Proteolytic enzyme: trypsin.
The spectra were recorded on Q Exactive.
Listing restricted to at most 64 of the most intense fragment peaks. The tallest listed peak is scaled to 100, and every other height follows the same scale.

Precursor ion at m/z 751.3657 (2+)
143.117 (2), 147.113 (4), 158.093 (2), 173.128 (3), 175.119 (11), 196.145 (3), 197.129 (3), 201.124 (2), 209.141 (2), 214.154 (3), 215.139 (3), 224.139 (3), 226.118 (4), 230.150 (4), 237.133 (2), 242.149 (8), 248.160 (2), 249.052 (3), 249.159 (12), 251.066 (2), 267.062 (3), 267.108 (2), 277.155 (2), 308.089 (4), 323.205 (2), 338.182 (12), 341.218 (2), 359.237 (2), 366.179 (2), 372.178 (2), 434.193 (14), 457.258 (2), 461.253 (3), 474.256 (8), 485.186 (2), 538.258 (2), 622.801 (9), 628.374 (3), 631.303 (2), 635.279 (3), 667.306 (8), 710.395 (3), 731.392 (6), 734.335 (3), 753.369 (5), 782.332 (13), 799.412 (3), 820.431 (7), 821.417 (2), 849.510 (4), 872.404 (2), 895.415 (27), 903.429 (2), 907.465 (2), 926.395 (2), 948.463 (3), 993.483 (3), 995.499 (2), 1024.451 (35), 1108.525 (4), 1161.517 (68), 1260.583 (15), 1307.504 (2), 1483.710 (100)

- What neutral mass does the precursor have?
  M = (m/z − 1.00728) × 2 = 1500.717 Da.

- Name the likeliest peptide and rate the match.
  QLVHELDEAEYR (confidence 99%)

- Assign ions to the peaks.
  y9	1161.517
y8	1024.451
y7	895.415
y10	1260.583
y6	782.332
y2	338.182
y1	175.119
y5	667.306
b2	242.149
b4-NH3	461.253
b2-H2O	224.139
a2	214.154
b3	341.218
int(VHE)	366.179
int(HE)	267.108
y1-NH3	158.093
b3-H2O	323.205
int(VH)	237.133
y4	538.258
int(VH-CO)	209.141

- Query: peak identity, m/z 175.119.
  m/z 175.119 is y1: the last residue (R), charge 1+.

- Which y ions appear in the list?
  y1, y2, y4, y5, y6, y7, y8, y9 and y10.

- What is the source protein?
  Proteasome activator complex subunit 1 (PSME1, Q06323), residues 199 to 210.

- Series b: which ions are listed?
  b2 and b3.